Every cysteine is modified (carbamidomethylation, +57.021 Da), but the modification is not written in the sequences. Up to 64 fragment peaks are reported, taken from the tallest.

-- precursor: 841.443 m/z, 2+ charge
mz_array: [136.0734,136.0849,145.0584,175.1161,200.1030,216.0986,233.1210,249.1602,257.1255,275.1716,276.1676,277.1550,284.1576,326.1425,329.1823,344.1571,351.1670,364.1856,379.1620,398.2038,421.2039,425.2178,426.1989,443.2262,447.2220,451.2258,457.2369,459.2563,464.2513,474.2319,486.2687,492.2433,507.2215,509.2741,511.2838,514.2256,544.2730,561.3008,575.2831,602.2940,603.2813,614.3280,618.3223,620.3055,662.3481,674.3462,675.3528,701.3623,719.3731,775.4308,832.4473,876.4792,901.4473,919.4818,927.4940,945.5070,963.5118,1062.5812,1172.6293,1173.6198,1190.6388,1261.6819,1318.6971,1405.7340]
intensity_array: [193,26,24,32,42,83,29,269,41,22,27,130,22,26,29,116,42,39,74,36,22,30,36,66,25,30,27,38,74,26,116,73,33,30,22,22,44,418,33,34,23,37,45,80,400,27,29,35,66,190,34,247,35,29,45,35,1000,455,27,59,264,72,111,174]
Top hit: YLSGAQVSTITPTSTR 0.99
Molecular formula: C72H120N20O26
Backbone bonds with an ion: 13 of 15
Source protein: Prolow-density lipoprotein receptor-related protein 1 (LRP1, Q07954)
Protein positions: 213-228
Residues whose order the peaks leave open: Y1-L2, T13-S14
Interpreted peaks:
| m/z | ion |
|---|---|
| 963.5118 | y9 |
| 1062.5812 | y10 |
| 561.3008 | y5 |
| 662.3481 | y6 |
| 249.1602 | a2 |
| 1190.6388 | y11 |
| 876.4792 | y8 |
| 136.0734 | Imm-Y |
| 775.4308 | y7 |
| 1405.7340 | y14 |
| 277.1550 | b2 |
| 344.1571 | internal SGAQ |
| 1318.6971 | y13 |
| 216.0986 | internal SGA |
| 620.3055 | b6 |
| 464.2513 | y4 |
| 492.2433 | b5 |
| 1261.6819 | y12 |
| 719.3731 | b7 |
| 1173.6198 | y11-NH3 |
| 544.2730 | y5-NH3 |
| 200.1030 | internal AQ |
| 257.1255 | internal GAQ |
| 364.1856 | b3 |
| 945.5070 | y9-H2O |
| 701.3623 | b7-H2O |
| 602.2940 | b6-H2O |
| 175.1161 | y1 |
| 329.1823 | internal LSGA |
| 1172.6293 | y11-H2O |
| 276.1676 | y2 |
| 474.2319 | b5-H2O |
| 447.2220 | y4-NH3 |
| 603.2813 | b6-NH3 |
| 421.2039 | b4 |

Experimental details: The sample derives from Homo sapiens. Fragmented using HCD.